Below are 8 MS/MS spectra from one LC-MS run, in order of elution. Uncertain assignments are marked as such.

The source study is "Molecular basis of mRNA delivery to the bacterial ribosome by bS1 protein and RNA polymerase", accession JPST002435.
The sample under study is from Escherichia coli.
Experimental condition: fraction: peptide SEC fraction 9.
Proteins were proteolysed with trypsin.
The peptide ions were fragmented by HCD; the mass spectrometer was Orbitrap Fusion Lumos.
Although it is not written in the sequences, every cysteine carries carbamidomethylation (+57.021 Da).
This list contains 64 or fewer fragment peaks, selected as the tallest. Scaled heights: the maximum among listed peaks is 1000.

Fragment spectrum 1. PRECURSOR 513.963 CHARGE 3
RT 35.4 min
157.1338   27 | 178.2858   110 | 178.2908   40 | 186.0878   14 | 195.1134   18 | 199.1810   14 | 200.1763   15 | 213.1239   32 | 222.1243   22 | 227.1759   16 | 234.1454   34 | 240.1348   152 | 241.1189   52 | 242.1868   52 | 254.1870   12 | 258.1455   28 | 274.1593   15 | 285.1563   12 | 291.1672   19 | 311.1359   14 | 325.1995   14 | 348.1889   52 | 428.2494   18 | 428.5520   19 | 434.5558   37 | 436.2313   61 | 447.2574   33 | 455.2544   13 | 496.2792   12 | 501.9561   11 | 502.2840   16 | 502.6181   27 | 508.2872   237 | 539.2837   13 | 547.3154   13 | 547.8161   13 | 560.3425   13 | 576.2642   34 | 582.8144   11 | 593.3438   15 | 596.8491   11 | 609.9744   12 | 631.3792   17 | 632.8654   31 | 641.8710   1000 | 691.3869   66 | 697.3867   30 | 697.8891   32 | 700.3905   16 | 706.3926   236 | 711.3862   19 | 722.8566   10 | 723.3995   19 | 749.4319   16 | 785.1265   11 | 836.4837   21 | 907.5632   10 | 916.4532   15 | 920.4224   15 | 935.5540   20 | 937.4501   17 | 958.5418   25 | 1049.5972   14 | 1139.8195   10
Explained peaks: 234.1454 -> y2 +SK, 291.1672 -> y3 +G, 348.1889 -> y4 +G, 447.2574 -> y5 +V, 560.3425 -> y6 +I, 631.3792 -> y7 +A, 958.5418 -> y10 +PMV, 593.3438 -> y12++ +AR, 641.8710 -> y13++ +P, 428.2494 -> y13+++, 706.3926 -> y14++ +E, 258.1455 -> b2 +KE, 455.2544 -> b8++, 547.3154 -> b10++ +AI, 596.8491 -> b11++ +V, 697.3867 -> b14++ +GGS, 632.8654 -> y13-H2O++, 240.1348 -> b2-H2O, 241.1189 -> b2-NH3, 508.2872 -> precursor-NH3+++, 325.1995 -> int. PAR, 547.8161 -> b10++ iso1, 697.8891 -> b14++ iso1
Matches:
1. KEPARPMVAIVGGSK | near certain, 99%
Modified residues: none | Termini: one end was not made by the enzyme

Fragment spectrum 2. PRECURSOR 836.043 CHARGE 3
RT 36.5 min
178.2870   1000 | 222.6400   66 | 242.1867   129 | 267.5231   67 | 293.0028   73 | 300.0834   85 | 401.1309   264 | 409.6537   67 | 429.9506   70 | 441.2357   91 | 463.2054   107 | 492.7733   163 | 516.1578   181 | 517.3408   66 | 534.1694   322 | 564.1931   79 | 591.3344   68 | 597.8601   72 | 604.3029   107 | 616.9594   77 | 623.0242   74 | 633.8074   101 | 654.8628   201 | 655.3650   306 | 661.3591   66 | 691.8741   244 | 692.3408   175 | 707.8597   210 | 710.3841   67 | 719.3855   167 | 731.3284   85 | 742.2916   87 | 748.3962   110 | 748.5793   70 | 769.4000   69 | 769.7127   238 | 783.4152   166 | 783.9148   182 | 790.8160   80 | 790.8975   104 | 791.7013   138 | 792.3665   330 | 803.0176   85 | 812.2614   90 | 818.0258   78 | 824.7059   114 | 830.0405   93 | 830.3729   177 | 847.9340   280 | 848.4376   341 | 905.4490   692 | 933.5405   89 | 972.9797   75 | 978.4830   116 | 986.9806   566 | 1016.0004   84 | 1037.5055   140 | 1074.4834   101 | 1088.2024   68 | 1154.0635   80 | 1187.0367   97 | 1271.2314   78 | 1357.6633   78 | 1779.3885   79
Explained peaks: 534.1694 -> y5, 812.2614 -> y7 +DY, 441.2357 -> b3 +RFH, 655.3650 -> b5 +TL, 492.7733 -> b9++, 654.8628 -> b12++ +PQV, 719.3855 -> b13++ +E, 783.4152 -> b15++ +GA, 847.9340 -> b16++ +E, 905.4490 -> b17++ +D, 986.9806 -> b18++ +Y, 1037.5055 -> b19++ +T, 1187.0367 -> b22++ +DSD[Dehydrated], 300.0834 -> y3-H2O, 516.1578 -> y5-H2O, 710.3841 -> b13-H2O++, 830.0405 -> precursor-H2O+++, 830.3729 -> precursor-NH3+++, 401.1309 -> int. TDSD[Dehydrated], 783.9148 -> b15++ iso1, 848.4376 -> b16++ iso1
Matches:
1. RFHTLSGGKPQVEGAEDYTDSD[Dehydrated]D | toss-up, 40%
2. RFHTLSGGKPQVEGAEDYTDS[Dehydrated]DD | long shot, 30%
3. RFHTLSGGKPQVEGAEDYTDSDD[Dehydrated] | long shot, 10%
4. RFHTLSGGKPQVEGAEDYTD[Dehydrated]SDD | long shot, 5%
The peaks do not settle the modification site.

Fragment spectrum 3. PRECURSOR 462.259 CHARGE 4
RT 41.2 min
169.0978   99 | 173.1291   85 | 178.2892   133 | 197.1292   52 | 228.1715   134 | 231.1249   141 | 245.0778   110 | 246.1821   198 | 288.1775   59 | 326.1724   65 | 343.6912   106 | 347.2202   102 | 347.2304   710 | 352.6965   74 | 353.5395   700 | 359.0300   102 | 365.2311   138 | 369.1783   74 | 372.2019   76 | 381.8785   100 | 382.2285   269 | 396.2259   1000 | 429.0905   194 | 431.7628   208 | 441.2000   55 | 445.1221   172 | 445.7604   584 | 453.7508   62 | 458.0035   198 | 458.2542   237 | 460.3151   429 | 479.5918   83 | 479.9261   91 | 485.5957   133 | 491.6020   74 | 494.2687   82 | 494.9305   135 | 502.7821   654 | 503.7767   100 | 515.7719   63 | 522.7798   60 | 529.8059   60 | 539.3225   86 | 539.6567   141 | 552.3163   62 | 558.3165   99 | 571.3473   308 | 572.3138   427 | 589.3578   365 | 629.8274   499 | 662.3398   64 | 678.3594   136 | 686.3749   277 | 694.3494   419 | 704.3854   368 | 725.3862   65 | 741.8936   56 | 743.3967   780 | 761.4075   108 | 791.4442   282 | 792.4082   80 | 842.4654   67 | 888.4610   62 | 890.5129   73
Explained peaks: none made
Matches: unknown

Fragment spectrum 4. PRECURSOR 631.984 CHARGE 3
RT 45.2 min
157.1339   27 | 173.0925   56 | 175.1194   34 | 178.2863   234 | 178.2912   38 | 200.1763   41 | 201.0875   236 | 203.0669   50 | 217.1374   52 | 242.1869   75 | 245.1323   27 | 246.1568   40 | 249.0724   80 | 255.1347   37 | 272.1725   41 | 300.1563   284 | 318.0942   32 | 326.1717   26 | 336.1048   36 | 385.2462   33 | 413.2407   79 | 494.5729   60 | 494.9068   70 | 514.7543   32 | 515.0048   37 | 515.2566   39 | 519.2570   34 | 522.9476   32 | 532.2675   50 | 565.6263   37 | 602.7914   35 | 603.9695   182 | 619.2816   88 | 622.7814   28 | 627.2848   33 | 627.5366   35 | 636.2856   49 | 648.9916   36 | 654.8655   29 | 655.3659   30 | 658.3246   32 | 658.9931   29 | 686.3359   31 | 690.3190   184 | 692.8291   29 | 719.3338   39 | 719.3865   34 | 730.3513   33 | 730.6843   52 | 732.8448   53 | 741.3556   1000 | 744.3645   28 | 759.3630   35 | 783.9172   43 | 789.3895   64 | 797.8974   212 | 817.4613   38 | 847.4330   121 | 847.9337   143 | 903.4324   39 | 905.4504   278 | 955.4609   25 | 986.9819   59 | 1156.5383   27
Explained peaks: none made
Matches: no confident match

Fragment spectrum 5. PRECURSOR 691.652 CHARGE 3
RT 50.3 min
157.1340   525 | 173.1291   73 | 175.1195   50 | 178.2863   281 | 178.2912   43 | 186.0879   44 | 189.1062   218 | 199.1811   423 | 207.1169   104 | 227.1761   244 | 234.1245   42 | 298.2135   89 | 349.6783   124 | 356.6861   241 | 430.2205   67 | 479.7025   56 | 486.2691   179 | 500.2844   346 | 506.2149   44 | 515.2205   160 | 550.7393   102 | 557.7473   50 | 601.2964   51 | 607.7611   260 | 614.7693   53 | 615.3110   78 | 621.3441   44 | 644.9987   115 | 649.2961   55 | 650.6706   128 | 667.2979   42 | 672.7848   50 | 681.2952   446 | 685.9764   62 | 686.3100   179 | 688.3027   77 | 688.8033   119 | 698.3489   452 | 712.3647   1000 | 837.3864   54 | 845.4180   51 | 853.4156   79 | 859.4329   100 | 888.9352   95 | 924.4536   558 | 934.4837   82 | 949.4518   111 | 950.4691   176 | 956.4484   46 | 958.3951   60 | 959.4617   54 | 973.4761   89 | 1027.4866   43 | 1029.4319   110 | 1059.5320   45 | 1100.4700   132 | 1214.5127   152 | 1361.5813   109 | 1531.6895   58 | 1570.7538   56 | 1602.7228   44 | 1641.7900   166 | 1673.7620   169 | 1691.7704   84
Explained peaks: none made
Matches: no reliable match

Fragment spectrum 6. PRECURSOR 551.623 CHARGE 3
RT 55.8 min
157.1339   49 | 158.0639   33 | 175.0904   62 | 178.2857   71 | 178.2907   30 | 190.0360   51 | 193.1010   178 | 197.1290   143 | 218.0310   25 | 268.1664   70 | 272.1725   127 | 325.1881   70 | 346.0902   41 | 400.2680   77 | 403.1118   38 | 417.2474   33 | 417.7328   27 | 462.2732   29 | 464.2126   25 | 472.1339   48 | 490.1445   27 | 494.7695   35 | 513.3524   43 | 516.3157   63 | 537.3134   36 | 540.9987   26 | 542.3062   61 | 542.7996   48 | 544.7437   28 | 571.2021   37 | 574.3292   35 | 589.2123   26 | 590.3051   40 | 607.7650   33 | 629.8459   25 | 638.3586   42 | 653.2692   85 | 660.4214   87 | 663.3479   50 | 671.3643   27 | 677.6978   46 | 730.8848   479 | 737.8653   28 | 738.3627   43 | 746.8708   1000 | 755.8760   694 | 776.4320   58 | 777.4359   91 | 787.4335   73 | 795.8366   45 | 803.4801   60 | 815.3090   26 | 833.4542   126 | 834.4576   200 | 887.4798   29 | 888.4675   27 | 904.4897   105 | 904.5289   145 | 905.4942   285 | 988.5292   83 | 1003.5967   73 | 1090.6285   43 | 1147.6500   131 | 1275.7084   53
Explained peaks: 272.1725 -> y2 +PR, 400.2680 -> y3 +K, 660.4214 -> y5 +LF, 1090.6285 -> y9, 1275.7084 -> y11 +AN, 638.3586 -> y11++, 629.8459 -> y11-NH3++
Matches:
1. M[Oxidation]TQANLSETLFKPR selected as M+1 | toss-up, 55%

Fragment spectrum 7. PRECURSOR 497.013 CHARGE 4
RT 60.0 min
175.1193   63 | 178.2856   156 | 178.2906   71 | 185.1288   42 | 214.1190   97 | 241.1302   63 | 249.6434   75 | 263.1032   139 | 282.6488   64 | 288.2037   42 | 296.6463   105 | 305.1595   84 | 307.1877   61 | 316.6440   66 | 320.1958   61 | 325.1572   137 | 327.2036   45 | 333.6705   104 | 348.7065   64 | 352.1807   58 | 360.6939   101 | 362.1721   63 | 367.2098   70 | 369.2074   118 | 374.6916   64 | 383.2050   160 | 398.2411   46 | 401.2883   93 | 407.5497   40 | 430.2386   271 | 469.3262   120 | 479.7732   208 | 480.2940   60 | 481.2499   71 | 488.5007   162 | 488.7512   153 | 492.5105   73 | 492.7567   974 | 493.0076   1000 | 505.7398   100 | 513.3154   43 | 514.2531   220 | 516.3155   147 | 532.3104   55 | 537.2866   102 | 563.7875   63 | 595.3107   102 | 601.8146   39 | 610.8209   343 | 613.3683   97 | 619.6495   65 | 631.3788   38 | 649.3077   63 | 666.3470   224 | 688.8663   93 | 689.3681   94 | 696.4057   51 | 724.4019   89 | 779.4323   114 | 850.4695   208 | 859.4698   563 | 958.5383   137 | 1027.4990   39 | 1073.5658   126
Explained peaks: 175.1193 -> y1 +R, 288.2037 -> y2 +L, 401.2883 -> y3 +I, 516.3155 -> y4 +D, 613.3683 -> y5 +P, 307.1877 -> y5++, 696.4057 -> y6 +T[Dehydrated], 348.7065 -> y6++, 859.4698 -> y7 +Y, 430.2386 -> y7++, 958.5383 -> y8 +V, 479.7732 -> y8++, 1073.5658 -> y9 +D, 537.2866 -> y9++, 610.8209 -> y10++ +F, 688.8663 -> y12++ +GV, 619.6495 -> y16+++, 367.2098 -> b3 +KTH, 481.2499 -> b4 +N, 241.1302 -> b4++, 305.1595 -> b5++ +Q, 333.6705 -> b6++ +G, 383.2050 -> b7++ +V, 1027.4990 -> b9 +FD, 514.2531 -> b9++, 563.7875 -> b10++ +V, 601.8146 -> y10-H2O++, 296.6463 -> b5-NH3++, 649.3077 -> b6-NH3, 325.1572 -> b6-NH3++, 374.6916 -> b7-NH3++, 505.7398 -> b9-NH3++, 492.5105 -> precursor-H2O++++, 492.7567 -> precursor-NH3++++, 263.1032 -> int. FD, 362.1721 -> int. VFD, 493.0076 -> precursor-NH3++++ iso1, 689.3681 -> y12++ iso1
Matches:
1. KTHNQGVFDVYT[Dehydrated]PDILR | very likely, 90%
Modified residues: dehydration on T12

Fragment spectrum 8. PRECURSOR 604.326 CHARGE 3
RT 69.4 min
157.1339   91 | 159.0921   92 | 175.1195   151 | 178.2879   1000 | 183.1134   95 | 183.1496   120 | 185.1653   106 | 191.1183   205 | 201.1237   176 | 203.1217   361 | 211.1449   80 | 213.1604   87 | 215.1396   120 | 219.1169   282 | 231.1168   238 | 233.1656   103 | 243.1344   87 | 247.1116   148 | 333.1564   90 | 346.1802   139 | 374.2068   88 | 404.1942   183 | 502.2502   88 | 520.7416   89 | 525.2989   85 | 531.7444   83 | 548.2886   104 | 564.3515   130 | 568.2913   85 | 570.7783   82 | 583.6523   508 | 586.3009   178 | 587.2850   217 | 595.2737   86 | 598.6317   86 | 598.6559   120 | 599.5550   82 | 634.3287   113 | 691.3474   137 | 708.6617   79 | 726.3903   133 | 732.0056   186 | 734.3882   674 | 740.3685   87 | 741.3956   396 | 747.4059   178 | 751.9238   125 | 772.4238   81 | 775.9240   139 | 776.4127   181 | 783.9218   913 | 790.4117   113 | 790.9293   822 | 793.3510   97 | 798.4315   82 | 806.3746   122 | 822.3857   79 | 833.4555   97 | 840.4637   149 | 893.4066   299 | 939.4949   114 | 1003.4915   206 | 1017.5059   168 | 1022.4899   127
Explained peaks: none made
Matches: unknown